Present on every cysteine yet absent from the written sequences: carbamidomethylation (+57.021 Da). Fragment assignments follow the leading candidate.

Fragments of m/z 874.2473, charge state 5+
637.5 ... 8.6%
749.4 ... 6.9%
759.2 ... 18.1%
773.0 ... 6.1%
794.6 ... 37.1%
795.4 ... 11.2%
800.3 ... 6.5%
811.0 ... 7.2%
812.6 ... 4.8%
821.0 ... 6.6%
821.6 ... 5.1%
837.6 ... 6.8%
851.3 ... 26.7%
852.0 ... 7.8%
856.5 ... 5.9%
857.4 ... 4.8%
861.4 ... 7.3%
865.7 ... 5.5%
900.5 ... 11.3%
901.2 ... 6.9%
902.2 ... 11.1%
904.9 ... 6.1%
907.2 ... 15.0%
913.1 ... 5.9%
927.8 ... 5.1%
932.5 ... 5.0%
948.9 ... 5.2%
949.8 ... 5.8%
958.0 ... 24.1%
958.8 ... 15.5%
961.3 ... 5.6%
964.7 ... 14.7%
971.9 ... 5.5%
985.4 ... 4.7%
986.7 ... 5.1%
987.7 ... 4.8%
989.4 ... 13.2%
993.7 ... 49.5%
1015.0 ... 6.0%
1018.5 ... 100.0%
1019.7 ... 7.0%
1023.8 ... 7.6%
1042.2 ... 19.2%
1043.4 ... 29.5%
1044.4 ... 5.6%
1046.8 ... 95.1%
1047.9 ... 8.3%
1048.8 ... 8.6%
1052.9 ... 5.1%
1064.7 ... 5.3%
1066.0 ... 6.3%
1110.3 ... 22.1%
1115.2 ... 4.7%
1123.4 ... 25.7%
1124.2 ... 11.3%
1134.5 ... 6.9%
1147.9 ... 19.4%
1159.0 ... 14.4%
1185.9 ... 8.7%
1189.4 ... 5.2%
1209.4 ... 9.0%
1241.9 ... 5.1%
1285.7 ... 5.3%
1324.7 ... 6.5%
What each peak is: 637.5 [y11^2+] | 759.2 [y13^2+] | 794.6 [y14^2+] | 851.3 [y15^2+] | 900.5 [y16^2+] | 958.0 [y17^2+] | 1123.4 [y20^2+] | 1159.0 [y21^2+] | 1147.9 [y31^3+]
Best match: GQIVDETALIDALDNKEILACGLDVLANEPIDHTHPLMGR
Estimated confidence: probable, 90%
Other candidates: none
PTMs: only the fixed ones; Chemical formula: C188H308N52O63S2; Theoretical neutral mass: 4366.1937 Da; Intensity explained: 22%; Bonds covered: 9 of 39; Measured neutral mass: 4366.200 Da; Residues the ladder does not order: G1-L9, I10-L19, C21-L23, N28-E29, P30-R40

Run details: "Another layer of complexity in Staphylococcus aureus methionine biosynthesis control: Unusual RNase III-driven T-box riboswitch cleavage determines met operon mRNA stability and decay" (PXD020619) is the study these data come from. Sample species: Staphylococcus aureus subsp. aureus str. Newman. Protease used: trypsin. Which fragmentation method? CID. The fragment scans are low resolution (about ±0.5 m/z).